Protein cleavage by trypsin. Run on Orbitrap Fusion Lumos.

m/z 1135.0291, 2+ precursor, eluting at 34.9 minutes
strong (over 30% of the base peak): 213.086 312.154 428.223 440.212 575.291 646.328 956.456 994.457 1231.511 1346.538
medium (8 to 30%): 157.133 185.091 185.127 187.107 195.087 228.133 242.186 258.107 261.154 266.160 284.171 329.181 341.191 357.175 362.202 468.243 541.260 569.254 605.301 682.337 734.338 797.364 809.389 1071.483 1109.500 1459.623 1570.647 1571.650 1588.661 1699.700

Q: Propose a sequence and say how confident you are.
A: {"LKPDVQELDC(+57.02)DFYAFSGHK": "99%"}

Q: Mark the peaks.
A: 185.09: PD-CO internal; 195.09: GH internal; 213.09: PD internal; 228.13: VQ internal; 242.19: b2; 258.11: QE internal; 266.16: y2-H2O; 284.17: y2; 312.15: PDV internal; 341.19: y3; 357.18: VQE internal; 428.22: y4; 440.21: PDVQ internal; 569.25: PDVQE internal; 575.29: y5; 646.33: y6; 682.34: PDVQEL internal; 809.39: y7; 956.46: y8; 1071.48: y9; 1231.51: y10; 1346.54: y11; 1459.62: y12; 1570.65: y13-H2O; 1571.65: y13-NH3; 1588.66: y13; 1699.70: y14-NH3

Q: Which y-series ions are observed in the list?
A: y2, y3, y4, y5, y6, y7, y8, y9, y10, y11, y12 and y13.

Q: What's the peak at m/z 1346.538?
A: m/z 1346.538 is identified as y11, representing the last 11 residues (DCDFYAFSGHK), charge 1+.